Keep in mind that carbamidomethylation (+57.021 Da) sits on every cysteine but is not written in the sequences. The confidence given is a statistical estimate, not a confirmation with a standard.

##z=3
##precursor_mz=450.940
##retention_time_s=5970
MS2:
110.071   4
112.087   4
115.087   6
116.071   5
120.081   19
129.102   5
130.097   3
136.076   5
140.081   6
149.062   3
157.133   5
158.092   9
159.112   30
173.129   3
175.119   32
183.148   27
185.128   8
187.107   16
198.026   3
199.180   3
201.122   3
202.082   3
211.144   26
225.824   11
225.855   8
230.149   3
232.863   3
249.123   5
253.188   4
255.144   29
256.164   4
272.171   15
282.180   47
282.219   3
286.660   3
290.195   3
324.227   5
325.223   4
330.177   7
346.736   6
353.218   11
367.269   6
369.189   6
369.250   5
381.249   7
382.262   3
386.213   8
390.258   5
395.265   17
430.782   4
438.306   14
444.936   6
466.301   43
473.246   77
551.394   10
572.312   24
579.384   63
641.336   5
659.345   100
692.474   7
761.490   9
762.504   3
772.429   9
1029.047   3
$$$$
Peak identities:
| m/z | ion |
|---|---|
| 175.119 | y1 +R |
| 272.171 | y2 +P |
| 386.213 | y3 +N |
| 473.246 | y4 +S |
| 572.312 | y5 +V |
| 286.660 | y5^2+ |
| 659.345 | y6 +S |
| 330.177 | y6^2+ |
| 772.429 | y7 +I |
| 211.144 | b2 +PL |
| 282.180 | b3 +A |
| 395.265 | b4 +L |
| 466.301 | b5 +A |
| 579.384 | b6 +L |
| 692.474 | b7 +I |
| 158.092 | y1-NH3 |
| 255.144 | y2-NH3 |
| 369.189 | y3-NH3 |
| 641.336 | y6-H2O |
| 761.490 | b8-H2O |
| 183.148 | a2 |
| 367.269 | a4 |
| 438.306 | a5 |
| 444.936 | parent-H2O^3+ |
| 157.133 | internal LA-CO |
| 159.112 | internal SV-CO |
| 173.129 | internal IS-CO |
| 185.128 | internal LA |
| 187.107 | internal SV |
| 201.122 | internal IS |
| 202.082 | internal SN |
| 256.164 | internal ALA |
| 369.250 | internal LALA |
| 112.087 | imm(R-NH3) |
Peptide candidates:
1) PLALALISVSNPR [99%]
PTMs: none
Monoisotopic mass: 1349.8031 Da
Protein match: 26S proteasome non-ATPase regulatory subunit 2 (PSMD2, Q13200)
Position in protein: 691-703
Protein's organism: Homo sapiens
Neutral mass: 1349.798 Da
Stretches of unproven order: P1-L2

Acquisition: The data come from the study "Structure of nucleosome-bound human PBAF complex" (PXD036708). The sample is from Homo sapiens. Sample details: strain: Expi293F; material: purified recombinant PBAF complex bound to acetylated nucleosome; treatment: DSS cross-linking with ADP-BeF3. The protease used was trypsin. Note that the data were acquired on Q Exactive with HCD fragmentation.